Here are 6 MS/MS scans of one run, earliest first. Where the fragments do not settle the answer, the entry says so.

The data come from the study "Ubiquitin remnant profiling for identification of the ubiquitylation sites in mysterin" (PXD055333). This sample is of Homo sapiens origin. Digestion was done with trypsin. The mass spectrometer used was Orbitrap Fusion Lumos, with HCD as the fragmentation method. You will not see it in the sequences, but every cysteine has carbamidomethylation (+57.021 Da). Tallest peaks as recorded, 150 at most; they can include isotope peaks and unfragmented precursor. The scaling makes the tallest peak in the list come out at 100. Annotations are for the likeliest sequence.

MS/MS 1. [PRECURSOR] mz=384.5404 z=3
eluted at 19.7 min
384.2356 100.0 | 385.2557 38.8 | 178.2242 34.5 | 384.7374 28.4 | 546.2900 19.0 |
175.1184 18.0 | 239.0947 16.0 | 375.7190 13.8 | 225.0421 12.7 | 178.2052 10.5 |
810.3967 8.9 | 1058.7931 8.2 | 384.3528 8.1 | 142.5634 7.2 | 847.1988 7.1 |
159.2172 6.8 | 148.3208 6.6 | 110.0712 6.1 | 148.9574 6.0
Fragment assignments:
mz,ion
175.1184,y1+ +R
546.2900,y4+ +PHH
810.3967,y6+ +YT
110.0712,imm H
Possible identities:
  VK(gg)YTPHHR | more likely than not

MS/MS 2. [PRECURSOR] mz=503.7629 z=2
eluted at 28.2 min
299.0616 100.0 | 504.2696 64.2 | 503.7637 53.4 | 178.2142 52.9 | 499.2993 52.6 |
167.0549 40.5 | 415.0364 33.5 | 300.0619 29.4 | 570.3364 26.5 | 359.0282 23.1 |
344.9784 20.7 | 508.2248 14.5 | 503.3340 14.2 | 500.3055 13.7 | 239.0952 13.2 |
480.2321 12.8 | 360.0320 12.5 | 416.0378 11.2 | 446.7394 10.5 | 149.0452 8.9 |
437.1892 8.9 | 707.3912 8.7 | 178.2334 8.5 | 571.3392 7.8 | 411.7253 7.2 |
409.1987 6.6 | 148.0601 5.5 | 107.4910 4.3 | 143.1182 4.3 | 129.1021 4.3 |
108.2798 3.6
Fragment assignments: none
Possible identities: not identified

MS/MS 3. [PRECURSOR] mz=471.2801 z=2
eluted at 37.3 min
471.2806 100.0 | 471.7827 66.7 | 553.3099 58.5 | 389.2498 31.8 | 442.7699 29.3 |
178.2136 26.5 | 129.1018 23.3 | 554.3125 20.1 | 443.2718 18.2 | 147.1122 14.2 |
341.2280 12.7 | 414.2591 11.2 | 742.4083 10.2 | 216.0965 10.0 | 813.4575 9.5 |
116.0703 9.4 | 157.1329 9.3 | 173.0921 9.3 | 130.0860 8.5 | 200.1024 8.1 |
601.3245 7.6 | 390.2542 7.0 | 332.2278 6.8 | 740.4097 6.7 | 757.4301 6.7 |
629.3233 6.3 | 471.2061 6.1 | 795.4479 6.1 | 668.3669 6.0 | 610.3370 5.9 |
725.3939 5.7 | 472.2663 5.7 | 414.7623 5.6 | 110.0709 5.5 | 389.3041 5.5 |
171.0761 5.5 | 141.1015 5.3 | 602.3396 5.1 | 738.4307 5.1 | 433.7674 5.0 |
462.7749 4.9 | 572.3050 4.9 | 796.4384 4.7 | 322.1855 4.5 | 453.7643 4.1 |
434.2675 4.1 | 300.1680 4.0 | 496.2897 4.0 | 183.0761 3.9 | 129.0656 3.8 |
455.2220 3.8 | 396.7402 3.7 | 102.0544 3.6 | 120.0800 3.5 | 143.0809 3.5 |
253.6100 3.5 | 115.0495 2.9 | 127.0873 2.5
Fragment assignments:
mz,ion
147.1122,y1+ +K
389.2498,y2+ +K(gg)
601.3245,y4+ +PD
757.4301,y5+ +R
341.2280,b3+ +ALR
553.3099,b5+ +PD
795.4479,b6+ +K(gg)
129.1018,y1-H2O+
130.0860,y1-NH3+
740.4097,y5-NH3+
157.1329,a2+
471.2806,precursor++
455.2220,int PDK(gg)
390.2542,y2+ M+1
471.7827,precursor++ M+1
554.3125,b5+ M+1
Possible identities:
  ALRPDK(gg)K | less likely
  ALRDPK(gg)K | less likely
The order of two neighbouring residues is in doubt.

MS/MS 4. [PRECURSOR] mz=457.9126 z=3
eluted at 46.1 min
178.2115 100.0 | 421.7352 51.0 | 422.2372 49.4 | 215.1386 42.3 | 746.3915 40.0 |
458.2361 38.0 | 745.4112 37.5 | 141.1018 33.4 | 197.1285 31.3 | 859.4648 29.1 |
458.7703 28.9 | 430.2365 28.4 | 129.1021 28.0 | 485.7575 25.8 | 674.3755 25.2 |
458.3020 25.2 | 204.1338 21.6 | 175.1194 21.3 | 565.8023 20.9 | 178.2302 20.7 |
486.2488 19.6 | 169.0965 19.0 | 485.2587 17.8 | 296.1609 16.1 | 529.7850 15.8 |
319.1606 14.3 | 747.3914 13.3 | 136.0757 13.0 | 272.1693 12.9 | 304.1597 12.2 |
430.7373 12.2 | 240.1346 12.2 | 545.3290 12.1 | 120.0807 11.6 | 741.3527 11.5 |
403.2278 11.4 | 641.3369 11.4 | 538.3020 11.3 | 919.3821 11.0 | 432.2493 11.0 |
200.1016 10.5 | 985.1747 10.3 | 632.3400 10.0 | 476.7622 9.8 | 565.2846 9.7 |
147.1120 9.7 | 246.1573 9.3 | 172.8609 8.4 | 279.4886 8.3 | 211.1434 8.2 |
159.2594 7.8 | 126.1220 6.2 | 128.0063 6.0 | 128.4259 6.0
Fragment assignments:
mz,ion
175.1194,y1+ +R
632.3400,y5+
859.4648,y7+ +LN
430.2365,y7++
529.7850,y9++ +AQ
485.2587,y8-H2O++
485.7575,y8-NH3++
296.1609,b3-H2O+
215.1386,a2+
430.7373,y7++ M+1
Possible identities:
  ELAAQLNEEAKR | highly likely

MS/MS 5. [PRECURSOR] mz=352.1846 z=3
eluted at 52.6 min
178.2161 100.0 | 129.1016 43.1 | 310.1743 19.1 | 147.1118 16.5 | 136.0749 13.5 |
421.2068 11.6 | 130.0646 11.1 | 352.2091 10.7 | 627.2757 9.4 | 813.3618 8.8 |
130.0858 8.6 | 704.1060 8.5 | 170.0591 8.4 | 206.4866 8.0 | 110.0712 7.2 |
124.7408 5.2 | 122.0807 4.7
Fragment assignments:
mz,ion
147.1118,y1+ +K
310.1743,y2+ +Y
627.2757,y5+ +GME
813.3618,y6+ +W
129.1016,y1-H2O+
130.0858,y1-NH3+
421.2068,y3-H2O+
136.0749,imm Y
Possible identities:
  LKWGMEYK | highly likely

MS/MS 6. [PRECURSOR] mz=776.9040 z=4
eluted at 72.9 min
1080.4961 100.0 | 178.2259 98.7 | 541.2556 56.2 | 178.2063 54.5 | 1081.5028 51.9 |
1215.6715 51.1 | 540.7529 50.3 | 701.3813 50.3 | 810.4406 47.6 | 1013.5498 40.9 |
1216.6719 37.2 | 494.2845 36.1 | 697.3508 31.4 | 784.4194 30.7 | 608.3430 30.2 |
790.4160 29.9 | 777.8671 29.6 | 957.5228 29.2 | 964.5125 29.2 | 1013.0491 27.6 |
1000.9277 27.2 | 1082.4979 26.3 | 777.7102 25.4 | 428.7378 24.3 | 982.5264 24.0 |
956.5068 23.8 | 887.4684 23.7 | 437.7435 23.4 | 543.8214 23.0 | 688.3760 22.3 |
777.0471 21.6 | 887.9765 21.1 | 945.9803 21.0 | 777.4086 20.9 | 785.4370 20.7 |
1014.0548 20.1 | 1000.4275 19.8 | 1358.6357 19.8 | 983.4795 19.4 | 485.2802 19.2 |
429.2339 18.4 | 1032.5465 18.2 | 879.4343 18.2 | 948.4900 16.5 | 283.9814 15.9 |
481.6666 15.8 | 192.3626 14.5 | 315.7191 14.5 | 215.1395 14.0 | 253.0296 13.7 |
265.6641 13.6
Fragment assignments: none
Possible identities: unidentified